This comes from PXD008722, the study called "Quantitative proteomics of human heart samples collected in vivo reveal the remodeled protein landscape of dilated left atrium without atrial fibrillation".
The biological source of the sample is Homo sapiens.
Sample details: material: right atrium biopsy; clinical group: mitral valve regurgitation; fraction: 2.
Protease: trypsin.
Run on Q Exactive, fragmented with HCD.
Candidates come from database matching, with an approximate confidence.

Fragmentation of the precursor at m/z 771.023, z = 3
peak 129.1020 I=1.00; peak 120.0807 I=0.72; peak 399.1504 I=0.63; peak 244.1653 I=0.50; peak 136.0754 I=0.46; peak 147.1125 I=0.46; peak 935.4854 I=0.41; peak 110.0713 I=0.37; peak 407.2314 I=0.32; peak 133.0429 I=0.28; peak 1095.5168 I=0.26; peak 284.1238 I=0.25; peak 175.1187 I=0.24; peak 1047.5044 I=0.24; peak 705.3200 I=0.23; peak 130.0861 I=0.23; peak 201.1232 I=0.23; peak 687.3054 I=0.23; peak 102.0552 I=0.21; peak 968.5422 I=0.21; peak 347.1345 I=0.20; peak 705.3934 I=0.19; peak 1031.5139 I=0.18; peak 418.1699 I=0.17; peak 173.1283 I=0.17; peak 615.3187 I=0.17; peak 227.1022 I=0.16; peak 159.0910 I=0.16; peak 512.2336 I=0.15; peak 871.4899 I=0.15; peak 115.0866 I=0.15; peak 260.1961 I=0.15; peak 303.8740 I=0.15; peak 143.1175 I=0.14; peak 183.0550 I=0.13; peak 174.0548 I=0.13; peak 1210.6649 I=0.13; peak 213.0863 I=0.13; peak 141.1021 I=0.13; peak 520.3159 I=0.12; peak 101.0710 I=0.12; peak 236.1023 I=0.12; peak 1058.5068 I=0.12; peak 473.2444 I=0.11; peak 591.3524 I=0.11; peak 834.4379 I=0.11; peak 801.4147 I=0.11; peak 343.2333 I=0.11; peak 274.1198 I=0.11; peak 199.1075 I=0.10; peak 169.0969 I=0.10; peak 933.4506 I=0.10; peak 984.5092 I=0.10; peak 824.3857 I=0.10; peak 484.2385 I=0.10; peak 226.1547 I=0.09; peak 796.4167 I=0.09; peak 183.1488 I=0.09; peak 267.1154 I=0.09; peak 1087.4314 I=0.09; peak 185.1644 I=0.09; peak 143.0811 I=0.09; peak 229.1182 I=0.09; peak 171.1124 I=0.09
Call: W[Dioxidation]QASSLPADDLC[Carbamidomethyl]TENAIM[Oxidation]LK
Match probability: 0.90
Modified residues: dioxidation on W1, carbamidomethylation on C12 and oxidation on M18 | Formula: C97H155N25O36S2 | Intensity explained: 50% | Cleavages seen: 12 of 19 | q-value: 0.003 | Source protein: Cytoplasmic dynein 1 heavy chain 1 (DYNC1H1, Q14204) | Protein positions: 3562-3581 | Organism: Homo sapiens | Precursor neutral mass: 2310.047 Da | Residues whose order the peaks leave open: W1-Q2, S4-L6, P7-L11
Peak assignments: immonium Q = 101.0710, immonium E = 102.0552, y1-18 = 129.1020, y1-17 = 130.0861, immonium C(cam) = 133.0429, y1 = 147.1125, immonium W = 159.0910, y2 = 260.1961, int. PAD = 284.1238, y3-64 = 343.2333, b2 = 347.1345, int. PADD = 399.1504, y3 = 407.2314, b3 = 418.1699, int. PADDL = 512.2336, y4 = 520.3159, y5 = 591.3524, b6-18 = 687.3054, b6 = 705.3200, y6 = 705.3934, y7 = 834.4379, y8-64 = 871.4899, y8 = 935.4854, y9-64 = 1031.5139, y9 = 1095.5168